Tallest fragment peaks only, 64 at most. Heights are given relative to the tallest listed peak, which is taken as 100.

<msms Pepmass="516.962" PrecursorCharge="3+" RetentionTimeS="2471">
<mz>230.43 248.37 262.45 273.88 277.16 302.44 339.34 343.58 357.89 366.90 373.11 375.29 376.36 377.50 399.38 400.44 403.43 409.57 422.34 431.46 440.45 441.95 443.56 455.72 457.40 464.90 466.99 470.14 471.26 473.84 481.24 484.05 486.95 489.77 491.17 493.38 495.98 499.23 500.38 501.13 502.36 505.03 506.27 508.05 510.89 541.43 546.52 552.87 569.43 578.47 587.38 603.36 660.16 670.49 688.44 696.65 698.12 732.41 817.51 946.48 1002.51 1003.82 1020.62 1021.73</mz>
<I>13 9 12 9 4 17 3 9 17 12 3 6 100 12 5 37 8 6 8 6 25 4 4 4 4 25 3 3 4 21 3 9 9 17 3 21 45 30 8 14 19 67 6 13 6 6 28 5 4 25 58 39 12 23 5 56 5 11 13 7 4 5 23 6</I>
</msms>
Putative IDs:
#1 (tmt)-LPTEM(ox)EGK(ac)K(tmt): 99%
Modifications: a TMT 6/10/11-plex tag on the N-terminus, oxidation on M5, acetylation on K8 and a TMT 6/10/11-plex tag on K9
Molecular formula: C62[13C]8H119N13[15N]2O21S
Monoisotopic mass: 1547.8635 Da
Intensity explained: 65%
Bonds covered: 6 of 8
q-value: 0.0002
Protein match: Probable tRNA(His) guanylyltransferase (THG1L, Q9NWX6)
Residues: 256-264
Precursor neutral mass: 1547.864 Da
Identified fragments: 376.36 (y1), 546.52 (y2), 273.88 (y2++), 603.36 (y3), 302.44 (y3++), 732.41 (y4), 366.90 (y4++), 505.03 (y6++), 541.43 (b3), 670.49 (b4), 817.51 (b5), 946.48 (b6), 473.84 (b6++), 502.36 (b7++), 587.38 (b8++), 357.89 (y4-H2O++), 495.98 (y6-H2O++), 422.34 (b2-H2O), 400.44 (b5-H2O++), 464.90 (b6-H2O++), 493.38 (b7-H2O++), 578.47 (b8-H2O++), 440.45 (y5++ or b2), 377.50 (y1 13C)

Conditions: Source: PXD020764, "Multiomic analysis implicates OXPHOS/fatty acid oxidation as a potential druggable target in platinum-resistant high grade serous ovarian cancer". Source organism: Homo sapiens. Cell lysates digested, acetyl-lysine peptides enriched with an antibody, TMT-10plex labelled with a pooled bridge channel, analysed by LC-MS/MS on an Orbitrap Fusion. Sample details: material: cells; health: high grade serous ovarian cancer; extract: acetyl-lysine peptide enrichment (acetylome); multiplexed conditions: cell line pairs (platinum-sensitive and resistant), carboplatin 8 h, 24 h or vehicle, plus bridge channel. The protease used was trypsin. Mass spectrometer Orbitrap Fusion, fragmentation CID. Fragments were measured at unit resolution, so match them within 0.5 m/z.